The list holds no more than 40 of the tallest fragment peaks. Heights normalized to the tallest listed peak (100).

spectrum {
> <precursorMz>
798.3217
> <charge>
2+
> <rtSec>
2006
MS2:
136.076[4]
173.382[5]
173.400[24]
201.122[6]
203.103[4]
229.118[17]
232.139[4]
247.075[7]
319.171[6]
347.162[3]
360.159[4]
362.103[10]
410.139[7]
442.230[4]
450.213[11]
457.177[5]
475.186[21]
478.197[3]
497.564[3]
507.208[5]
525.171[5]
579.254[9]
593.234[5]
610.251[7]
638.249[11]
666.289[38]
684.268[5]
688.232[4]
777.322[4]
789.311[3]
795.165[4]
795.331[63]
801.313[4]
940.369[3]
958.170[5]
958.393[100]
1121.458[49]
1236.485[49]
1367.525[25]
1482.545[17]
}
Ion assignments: 958.393: y8, 795.331: y7, 1121.458: y9, 1236.485: y10, 666.289: y6, 1367.525: y11, 475.186: b4, 229.118: b2, 1482.545: y12, 450.213: y4, 638.249: b5, 362.103: int(DMD), 579.254: y5, 247.075: int(DM), 610.251: a5, 410.139: int(MDY), 319.171: y3, 201.122: a2, 457.177: b4-H2O, 684.268: y11++, 232.139: y2, 360.159: b3, 136.076: imm(Y), 777.322: y7-H2O, 801.313: b6, 789.311: prec-H2O++
Call: LDMDYYESEMSGR
P(correct): 99%
Chemical formula: C66H98N16O26S2
Monoisotopic mass: 1594.6280 Da
Precursor error: +0.6 ppm
Intensity explained: 86%
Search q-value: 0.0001
Precursor neutral mass: 1594.629 Da
Stretches of unproven order: G12-R13

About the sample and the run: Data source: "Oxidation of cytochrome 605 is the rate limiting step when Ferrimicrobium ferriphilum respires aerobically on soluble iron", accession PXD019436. Organism(s): Ferrimicrobium acidiphilum DSM 19497. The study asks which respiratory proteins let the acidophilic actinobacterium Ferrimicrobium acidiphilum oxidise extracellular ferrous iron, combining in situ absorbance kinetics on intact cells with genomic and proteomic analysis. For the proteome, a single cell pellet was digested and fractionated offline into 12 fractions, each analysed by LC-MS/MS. Experimental condition: run type: fraction series; strain: DSM 19497; material: cells; fraction: basic reverse phase fraction 05. Digestion: trypsin. Acquisition: HCD on Orbitrap Fusion.